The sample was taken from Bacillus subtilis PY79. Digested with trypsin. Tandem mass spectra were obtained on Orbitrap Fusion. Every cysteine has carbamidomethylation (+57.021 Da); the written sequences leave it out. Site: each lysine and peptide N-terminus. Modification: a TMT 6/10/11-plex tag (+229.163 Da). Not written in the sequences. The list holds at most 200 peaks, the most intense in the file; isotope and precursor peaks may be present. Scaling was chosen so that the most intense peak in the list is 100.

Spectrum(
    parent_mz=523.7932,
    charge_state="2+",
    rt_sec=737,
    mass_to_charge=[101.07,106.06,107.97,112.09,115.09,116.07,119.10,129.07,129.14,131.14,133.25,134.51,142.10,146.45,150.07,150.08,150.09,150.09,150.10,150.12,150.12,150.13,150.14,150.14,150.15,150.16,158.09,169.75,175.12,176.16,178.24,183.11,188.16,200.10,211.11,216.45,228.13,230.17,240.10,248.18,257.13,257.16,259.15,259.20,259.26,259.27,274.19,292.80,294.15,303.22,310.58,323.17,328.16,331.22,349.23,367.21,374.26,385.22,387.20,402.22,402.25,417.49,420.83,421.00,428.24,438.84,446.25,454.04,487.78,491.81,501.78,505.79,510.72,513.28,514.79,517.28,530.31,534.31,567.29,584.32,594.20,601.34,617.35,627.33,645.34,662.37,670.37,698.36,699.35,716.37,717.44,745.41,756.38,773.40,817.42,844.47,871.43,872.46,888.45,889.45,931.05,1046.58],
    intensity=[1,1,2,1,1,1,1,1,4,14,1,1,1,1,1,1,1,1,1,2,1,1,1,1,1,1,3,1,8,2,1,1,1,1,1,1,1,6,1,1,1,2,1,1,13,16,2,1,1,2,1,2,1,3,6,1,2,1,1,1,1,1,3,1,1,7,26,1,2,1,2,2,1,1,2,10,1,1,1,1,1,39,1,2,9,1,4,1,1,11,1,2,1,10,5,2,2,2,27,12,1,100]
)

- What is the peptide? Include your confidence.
  TDAQQVR, firm, 99%

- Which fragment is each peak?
  - y1 +R, 175.12
- y2 +V, 274.19
- y3 +Q, 402.25
- y4 +Q, 530.31
- y5 +A, 601.34
- y6 +D, 716.37
- b1 +T, 331.22
- b2 +D, 446.25
- b3 +A, 517.28
- b4 +Q, 645.34
- b5 +Q, 773.40
- b6 +V, 872.46
- y1-NH3, 158.09
- y2-NH3, 257.16
- y3-NH3, 385.22
- y4-NH3, 513.28
- y5-NH3, 584.32
- y6-H2O, 698.36
- y6-NH3, 699.35
- b2-H2O, 428.24
- b4-H2O, 627.33
- b5-NH3, 756.38
- a1, 303.22
- a4, 617.35
- a5, 745.41
- a6, 844.47
- parent-H2O^2, 514.79
- parent, 1046.58
- int. AQQ, 328.16
- imm. Q, 101.07
- imm. R-NH3, 112.09
- whole tag, 230.17
- reporter ion, 129.14
- reporter ion, 131.14

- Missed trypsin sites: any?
  None were missed.

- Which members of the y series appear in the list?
  y1, y2, y3, y4, y5 and y6.

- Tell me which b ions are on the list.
  b1, b2, b3, b4, b5 and b6.